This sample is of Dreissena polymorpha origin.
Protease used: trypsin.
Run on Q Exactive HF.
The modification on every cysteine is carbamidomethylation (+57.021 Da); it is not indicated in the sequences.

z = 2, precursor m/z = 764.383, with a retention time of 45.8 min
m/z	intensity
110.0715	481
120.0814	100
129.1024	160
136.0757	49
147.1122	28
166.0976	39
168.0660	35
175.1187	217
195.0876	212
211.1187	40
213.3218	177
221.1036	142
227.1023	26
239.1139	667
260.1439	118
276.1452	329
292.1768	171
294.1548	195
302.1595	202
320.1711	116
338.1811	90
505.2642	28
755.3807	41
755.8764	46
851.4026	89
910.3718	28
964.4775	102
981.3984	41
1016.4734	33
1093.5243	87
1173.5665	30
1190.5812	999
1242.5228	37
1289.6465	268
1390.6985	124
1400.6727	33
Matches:
* HTVPEITQNAFDR, probability 99%
Calculated mass: 1526.7478 Da
Share of listed intensity explained: 66%
Protein match: Carboxylic ester hydrolase (DPMN_140270, A0A9D4G7A5)
Residues: 376-388
Neutral mass: 1526.751 Da
Assigned peaks:
* 1190.5812 = y10
* 239.1139 = b2
* 110.0715 = H immonium
* 1289.6465 = y11
* 175.1187 = y1
* 221.1036 = b2-18
* 1390.6985 = y12
* 320.1711 = b3-18
* 964.4775 = y8
* 120.0814 = F immonium
* 338.1811 = b3
* 851.4026 = y7
* 1093.5243 = y9
* 755.8764 = prec-17^2+
* 755.3807 = prec-18^2+
* 211.1187 = a2
* 1173.5665 = y10-17
* 227.1023 = internal-PE